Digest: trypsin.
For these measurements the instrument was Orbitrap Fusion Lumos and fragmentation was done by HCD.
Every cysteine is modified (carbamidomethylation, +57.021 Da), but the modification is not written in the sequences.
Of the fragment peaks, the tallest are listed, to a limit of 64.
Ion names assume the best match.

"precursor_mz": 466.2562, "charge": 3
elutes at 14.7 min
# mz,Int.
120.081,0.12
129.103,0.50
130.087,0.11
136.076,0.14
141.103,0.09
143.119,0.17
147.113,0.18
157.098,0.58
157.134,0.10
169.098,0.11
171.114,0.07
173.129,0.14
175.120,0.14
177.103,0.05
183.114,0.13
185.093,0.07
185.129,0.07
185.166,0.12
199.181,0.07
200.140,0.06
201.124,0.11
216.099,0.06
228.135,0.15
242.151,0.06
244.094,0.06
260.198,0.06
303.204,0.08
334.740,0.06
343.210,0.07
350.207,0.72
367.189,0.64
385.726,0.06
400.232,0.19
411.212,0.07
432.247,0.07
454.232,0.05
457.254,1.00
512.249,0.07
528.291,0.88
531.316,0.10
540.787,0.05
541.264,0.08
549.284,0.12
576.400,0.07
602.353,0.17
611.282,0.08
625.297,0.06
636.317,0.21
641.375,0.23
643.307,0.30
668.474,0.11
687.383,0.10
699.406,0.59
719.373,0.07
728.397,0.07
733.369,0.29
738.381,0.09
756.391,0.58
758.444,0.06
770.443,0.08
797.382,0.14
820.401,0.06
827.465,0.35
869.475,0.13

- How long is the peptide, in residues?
  The peptide is 15 residues long.

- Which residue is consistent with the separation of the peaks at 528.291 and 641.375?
  Between the peaks lies a gap of 113.084, matching leucine or isoleucine (L/I), for which the residue mass is 113.084.

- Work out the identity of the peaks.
  y5 (457.25), y6 (528.29), b8 (756.39), b3++ (157.10), b7 (643.31), y7 (641.38), y4 (400.23), y1 (175.12), b9 (869.48), b8-H2O (738.38), internal-PDGTGI (541.26), y3 (343.21), a8 (728.40), internal-IAG (242.15), internal-GTG (216.10), b7-H2O (625.30)

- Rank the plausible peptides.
  KSPDGTGIIAGGPAR
Probability: 99%

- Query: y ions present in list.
  y1, y3, y4, y5, y6 and y7.